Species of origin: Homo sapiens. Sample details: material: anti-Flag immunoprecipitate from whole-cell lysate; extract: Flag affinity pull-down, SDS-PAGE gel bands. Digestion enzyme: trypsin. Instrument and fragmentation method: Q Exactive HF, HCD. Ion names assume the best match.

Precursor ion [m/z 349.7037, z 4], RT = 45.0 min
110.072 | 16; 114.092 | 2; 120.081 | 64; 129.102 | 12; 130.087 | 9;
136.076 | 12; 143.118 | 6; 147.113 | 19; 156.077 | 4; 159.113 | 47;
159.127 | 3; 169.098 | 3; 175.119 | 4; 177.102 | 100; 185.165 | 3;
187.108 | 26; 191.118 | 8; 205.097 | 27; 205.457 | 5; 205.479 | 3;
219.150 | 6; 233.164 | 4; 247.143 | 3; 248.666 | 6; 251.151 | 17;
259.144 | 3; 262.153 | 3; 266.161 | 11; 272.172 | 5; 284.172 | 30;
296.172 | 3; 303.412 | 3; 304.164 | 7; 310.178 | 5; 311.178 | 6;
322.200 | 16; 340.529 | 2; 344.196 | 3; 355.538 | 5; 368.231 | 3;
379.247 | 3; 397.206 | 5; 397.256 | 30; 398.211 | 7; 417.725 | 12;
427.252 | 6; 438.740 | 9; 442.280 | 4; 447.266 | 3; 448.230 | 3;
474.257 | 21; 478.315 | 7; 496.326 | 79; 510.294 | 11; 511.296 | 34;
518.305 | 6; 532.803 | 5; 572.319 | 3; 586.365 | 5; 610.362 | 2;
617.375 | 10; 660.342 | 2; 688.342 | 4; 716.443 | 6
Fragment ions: 175.119 y1, 262.153 y2, 447.266 y3, 518.305 y4, 617.375 y5, 716.443 y6, 427.252 y7++, 532.803 y9++, 355.538 y9+++, 233.164 a2, 110.072 Imm-H, 120.081 Imm-F
First choice: IFAPNHVVAK[+57.0215]SR
Confidence: fair
Other candidates: nothing close
Precursor neutral mass: 1394.786 Da